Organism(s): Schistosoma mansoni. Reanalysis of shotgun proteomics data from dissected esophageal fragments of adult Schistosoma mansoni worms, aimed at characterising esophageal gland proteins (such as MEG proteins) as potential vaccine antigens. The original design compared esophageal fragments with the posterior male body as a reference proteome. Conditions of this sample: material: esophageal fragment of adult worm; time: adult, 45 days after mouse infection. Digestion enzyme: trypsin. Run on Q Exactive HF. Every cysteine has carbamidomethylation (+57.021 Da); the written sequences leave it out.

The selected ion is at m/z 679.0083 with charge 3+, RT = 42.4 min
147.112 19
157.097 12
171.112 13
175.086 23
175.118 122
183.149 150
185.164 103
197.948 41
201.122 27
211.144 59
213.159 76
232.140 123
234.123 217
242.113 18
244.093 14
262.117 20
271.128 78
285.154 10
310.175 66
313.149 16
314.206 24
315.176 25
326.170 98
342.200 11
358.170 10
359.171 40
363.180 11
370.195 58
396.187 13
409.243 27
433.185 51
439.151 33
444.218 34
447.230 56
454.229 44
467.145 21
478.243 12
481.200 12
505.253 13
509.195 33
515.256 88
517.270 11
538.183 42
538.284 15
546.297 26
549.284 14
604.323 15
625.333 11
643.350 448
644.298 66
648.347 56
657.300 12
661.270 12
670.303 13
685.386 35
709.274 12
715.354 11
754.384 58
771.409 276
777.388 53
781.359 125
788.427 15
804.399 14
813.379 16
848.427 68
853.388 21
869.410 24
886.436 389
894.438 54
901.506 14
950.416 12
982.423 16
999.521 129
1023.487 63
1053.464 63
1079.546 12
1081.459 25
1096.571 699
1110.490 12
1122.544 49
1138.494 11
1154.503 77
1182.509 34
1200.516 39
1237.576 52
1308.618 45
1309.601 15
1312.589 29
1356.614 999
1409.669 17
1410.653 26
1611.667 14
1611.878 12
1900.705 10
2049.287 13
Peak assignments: y1 (175.118); y2 (232.140); y4 (444.218); y5 (515.256); y6 (644.298); y7 (781.359); y8 (894.438); y9 (1023.487); y10 (1122.544); y11 (1237.576); y12 (1308.618); y13 (1409.669); b2 (213.159); b3 (314.206); a2 (185.164)
Suggested sequence: IVTPSGATADVEIHEAPN(deam)GR
ID confidence: near certain, 98%
Modified residues: deamidation on N18 | Bond coverage: 14 of 19 | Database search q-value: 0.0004 | Order taken from the database: I1-V2, P4-A7, P17-N18